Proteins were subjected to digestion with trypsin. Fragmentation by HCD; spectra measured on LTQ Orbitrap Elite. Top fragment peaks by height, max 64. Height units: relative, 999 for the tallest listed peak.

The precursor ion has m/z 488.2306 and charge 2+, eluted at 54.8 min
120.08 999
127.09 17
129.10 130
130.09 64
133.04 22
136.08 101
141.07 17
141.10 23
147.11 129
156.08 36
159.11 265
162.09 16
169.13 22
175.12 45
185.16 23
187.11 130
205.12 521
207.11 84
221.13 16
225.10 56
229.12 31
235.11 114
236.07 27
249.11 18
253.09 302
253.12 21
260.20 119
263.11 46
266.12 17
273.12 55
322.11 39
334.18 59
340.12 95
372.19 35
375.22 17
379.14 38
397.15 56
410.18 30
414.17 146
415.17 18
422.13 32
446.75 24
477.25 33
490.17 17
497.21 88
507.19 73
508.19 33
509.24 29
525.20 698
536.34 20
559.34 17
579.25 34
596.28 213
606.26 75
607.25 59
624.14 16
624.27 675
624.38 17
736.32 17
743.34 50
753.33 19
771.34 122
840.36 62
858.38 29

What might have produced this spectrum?
DHSGQVFSV, probability 0.99

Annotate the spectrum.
[(205.12, "y2"), (253.09, "b2"), (340.12, "b3"), (397.15, "b4"), (525.20, "b5"), (263.11, "b5²⁺"), (624.27, "b6"), (771.34, "b7"), (187.11, "y2-H2O"), (334.18, "y3-H2O"), (322.11, "b3-H2O"), (379.14, "b4-H2O"), (507.19, "b5-H2O"), (606.26, "b6-H2O"), (607.25, "b6-NH3"), (753.33, "b7-H2O"), (840.36, "b8-H2O"), (225.10, "a2"), (497.21, "a5"), (596.28, "a6"), (743.34, "a7"), (207.11, "int(FS-CO)"), (235.11, "int(FS)"), (273.12, "int(SGQ)"), (372.19, "int(SGQV)"), (410.18, "int(HSGQ)"), (120.08, "imm. F")]

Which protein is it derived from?
Thrombospondin-1 (THBS1, P07996), residues 111 to 119.